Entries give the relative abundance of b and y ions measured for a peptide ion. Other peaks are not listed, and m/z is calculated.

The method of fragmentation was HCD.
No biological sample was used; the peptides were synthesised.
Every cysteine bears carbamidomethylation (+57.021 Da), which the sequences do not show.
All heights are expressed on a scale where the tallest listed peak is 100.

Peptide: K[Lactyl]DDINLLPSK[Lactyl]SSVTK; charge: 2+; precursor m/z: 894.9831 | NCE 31
```text
(147.11; 15) "y1"
(248.16; 6) "y2"
(316.15; 15) "b2"
(347.23; 5) "y3"
(431.18; 45) "b3"
(434.26; 6) "y4"
(491.27; 1) "b8^2"
(521.29; 8) "y5"
(544.26; 22) "b4"
(566.33; 7) "y10^2"
(658.30; 12) "b5"
(678.36; 3) "b11^2"
(721.41; 7) "y6"
(737.41; 2) "y13^2"
(771.39; 29) "b6"
(884.47; 5) "b7"
(905.49; 100) "y8"
(1018.58; 32) "y9"
(1068.56; 1) "b9"
(1131.66; 8) "y10"
(1245.70; 19) "y11"
(1355.71; 1) "b11"
(1358.79; 2) "y12"
(1473.82; 1) "y13"
```

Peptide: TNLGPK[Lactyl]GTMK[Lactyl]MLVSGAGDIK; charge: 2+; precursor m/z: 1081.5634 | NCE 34
```text
(147.11; 36) "y1"
(216.10; 76) "b2"
(260.20; 44) "y2"
(329.18; 18) "b3"
(375.22; 7) "y3"
(386.20; 11) "b4"
(432.25; 16) "y4"
(483.26; 6) "b5"
(503.28; 14) "y5"
(560.30; 39) "y6"
(647.34; 100) "y7"
(683.37; 8) "b6"
(746.40; 50) "y8"
(840.44; 9) "y15^2"
(859.49; 46) "y9"
(888.97; 33) "y16^2"
(917.48; 13) "y17^2"
(990.53; 37) "y10"
(1190.64; 36) "y11"
(1321.69; 23) "y12"
(1422.73; 18) "y13"
(1479.75; 71) "y14"
(1679.87; 9) "y15"
(1776.92; 17) "y16"
(1833.94; 11) "y17"
```

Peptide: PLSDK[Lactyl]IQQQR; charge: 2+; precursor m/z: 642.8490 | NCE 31
```text
(175.12; 21) "y1"
(211.14; 42) "b2"
(298.18; 17) "b3"
(303.18; 6) "y2"
(413.20; 23) "b4"
(427.73; 1) "b7^2"
(431.24; 18) "y3"
(436.75; 1) "y6^2"
(494.26; 1) "y7^2"
(537.78; 1) "y8^2"
(559.29; 32) "y4"
(594.32; 2) "y9^2"
(613.32; 10) "b5"
(672.38; 33) "y5"
(726.40; 5) "b6"
(854.46; 1) "b7"
(872.49; 25) "y6"
(982.52; 2) "b8"
(987.52; 17) "y7"
(1074.55; 100) "y8"
(1187.64; 23) "y9"
```

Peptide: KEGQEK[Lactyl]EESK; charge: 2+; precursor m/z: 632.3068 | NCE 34
```text
(147.11; 100) "y1"
(234.14; 11) "y2"
(258.14; 51) "b2"
(315.17; 23) "b3"
(363.19; 20) "y3"
(443.22; 21) "b4"
(492.23; 30) "y4"
(821.39; 54) "y6"
```

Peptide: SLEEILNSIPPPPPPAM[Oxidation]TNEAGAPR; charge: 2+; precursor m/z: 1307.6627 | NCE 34
```text
(175.12; 23) "y1"
(201.12; 27) "b2"
(330.17; 38) "b3"
(459.21; 94) "b4"
(471.27; 32) "y5"
(572.29; 54) "b5"
(614.29; 65) "y12^2"
(662.82; 57) "y13^2"
(685.38; 15) "b6"
(711.35; 84) "y14^2"
(714.35; 16) "y7"
(759.87; 15) "y15^2"
(808.40; 14) "y16^2"
(815.40; 13) "y8"
(1227.58; 20) "y12"
(1324.63; 37) "y13"
(1421.68; 40) "y14"
(1615.79; 100) "y16"
```

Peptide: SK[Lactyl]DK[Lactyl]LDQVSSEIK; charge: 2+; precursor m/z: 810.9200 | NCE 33
```text
(147.11; 24) "y1"
(260.20; 23) "y2"
(288.16; 70) "b2"
(389.24; 7) "y3"
(403.18; 55) "b3"
(476.27; 22) "y4"
(563.30; 68) "y5"
(573.29; 2) "b9^2"
(603.30; 25) "b4"
(662.37; 29) "y6"
(716.38; 9) "b5"
(767.40; 5) "y12^2"
(790.43; 24) "y7"
(831.41; 7) "b6"
(905.46; 100) "y8"
(959.47; 7) "b7"
(1018.54; 64) "y9"
(1058.54; 5) "b8"
(1218.66; 42) "y10"
(1333.68; 96) "y11"
```

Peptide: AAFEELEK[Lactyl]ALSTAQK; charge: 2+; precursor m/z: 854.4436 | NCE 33
```text
(143.08; 19) "b2"
(147.11; 87) "y1"
(275.17; 24) "y2"
(290.15; 23) "b3"
(346.21; 21) "y3"
(447.26; 23) "y4"
(534.29; 100) "y5"
(647.37; 39) "y6"
(718.41; 57) "y7"
(918.53; 41) "y8"
(1047.57; 40) "y9"
(1160.65; 28) "y10"
```